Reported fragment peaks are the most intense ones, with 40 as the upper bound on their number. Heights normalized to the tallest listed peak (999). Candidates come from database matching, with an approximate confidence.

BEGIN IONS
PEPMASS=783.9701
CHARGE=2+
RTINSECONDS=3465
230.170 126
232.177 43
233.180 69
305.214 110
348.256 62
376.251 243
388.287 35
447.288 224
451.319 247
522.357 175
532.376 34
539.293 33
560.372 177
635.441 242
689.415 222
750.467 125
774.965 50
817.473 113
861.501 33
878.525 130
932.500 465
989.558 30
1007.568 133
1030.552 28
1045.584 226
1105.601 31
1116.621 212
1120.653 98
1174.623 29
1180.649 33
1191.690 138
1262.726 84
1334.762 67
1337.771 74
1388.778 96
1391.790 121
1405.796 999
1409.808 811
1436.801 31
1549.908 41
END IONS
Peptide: (tmtpro)-AALEQDLAK(tmtpro)
Assignment confidence: almost certain
Elemental formula: C57[13C]14H121N13[15N]4O21
Calculated monoisotopic mass: 1565.9274 Da
Mass error: -1.1 ppm
Explained intensity: 56%
Bonds covered: 8 of 8
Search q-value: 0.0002
Protein: Early endosome antigen 1 (Eea1, A0A8I6AIN6)
Protein positions: 1232-1240
Protein's organism: Rattus norvegicus
Neutral mass: 1565.926 Da
Residues whose order the peaks leave open: none
Annotated peaks: 305.214 intact tag | 348.256 a1 | 376.251 b1 | 447.288 b2 | 451.319 y1 | 522.357 y2 | 532.376 a3 | 560.372 b3 | 635.441 y3 | 689.415 b4 | 750.467 y4 | 774.965 precursor-H2O(2+) | 817.473 b5 | 861.501 y5-NH3 | 878.525 y5 | 932.500 b6 | 989.558 y6-H2O | 1007.568 y6 | 1045.584 b7 | 1116.621 b8 | 1120.653 y7 | 1191.690 y8

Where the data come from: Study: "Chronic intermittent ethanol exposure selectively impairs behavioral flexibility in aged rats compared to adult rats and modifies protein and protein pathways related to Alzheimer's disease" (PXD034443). The origin of the sample is Rattus norvegicus. The sample: material: hippocampus; time: aged (70 weeks old at start); tmt mix: ethanol gavage and water gavage rats; fraction: 23. Protease: trypsin. Mass spectrometer used: Q Exactive HF.